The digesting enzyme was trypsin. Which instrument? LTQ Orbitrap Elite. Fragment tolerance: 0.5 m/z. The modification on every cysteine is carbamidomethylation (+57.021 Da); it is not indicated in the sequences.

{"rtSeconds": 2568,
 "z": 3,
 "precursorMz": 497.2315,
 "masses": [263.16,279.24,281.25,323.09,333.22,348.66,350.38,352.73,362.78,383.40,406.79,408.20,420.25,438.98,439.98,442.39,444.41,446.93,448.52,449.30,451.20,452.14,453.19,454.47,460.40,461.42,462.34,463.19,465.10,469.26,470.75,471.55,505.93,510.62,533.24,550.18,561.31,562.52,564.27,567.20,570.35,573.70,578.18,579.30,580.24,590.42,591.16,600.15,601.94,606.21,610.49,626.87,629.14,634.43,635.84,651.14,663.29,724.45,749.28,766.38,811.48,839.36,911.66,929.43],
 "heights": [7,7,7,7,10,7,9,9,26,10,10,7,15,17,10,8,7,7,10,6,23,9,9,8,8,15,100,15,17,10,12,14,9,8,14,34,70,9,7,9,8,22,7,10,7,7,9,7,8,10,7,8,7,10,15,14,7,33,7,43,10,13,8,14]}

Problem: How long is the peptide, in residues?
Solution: Number of residues: 13.

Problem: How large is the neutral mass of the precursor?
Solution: The expression (m/z − 1.00728) × 3 evaluates to 1488.673 Da.

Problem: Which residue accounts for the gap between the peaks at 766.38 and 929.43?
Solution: Gap of 163.05 observed, consistent with residue mass 163.06 for tyrosine (Y).

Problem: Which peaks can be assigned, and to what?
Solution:
y3+	333.22
y4+	462.34
y5+	561.31
y5++	281.25
y6+	724.45
y6++	362.78
y7+	839.36
y7++	420.25
y8++	470.75
b5+	550.18
b6+	651.14
b7+	766.38
b8+	929.43
y4-H2O+	444.41
b5-NH3+	533.24
b7-NH3+	749.28
b12-H2O++	663.29
y4+ isotope	463.19

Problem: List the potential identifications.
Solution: SNNYATDYVESVK (99%)

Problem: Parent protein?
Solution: Ig-like domain-containing protein (A0ABK0LW85, Rattus norvegicus), residues 55 to 67.

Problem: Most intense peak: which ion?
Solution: At m/z 462.34: y4+, corresponding to the last 4 residues (ESVK), charge 1+.

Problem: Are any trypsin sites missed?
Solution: Missed cleavages: none.

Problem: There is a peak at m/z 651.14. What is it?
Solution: The annotation at m/z 651.14 is b6+, which stands for the first 6 residues (SNNYAT), charge 1+.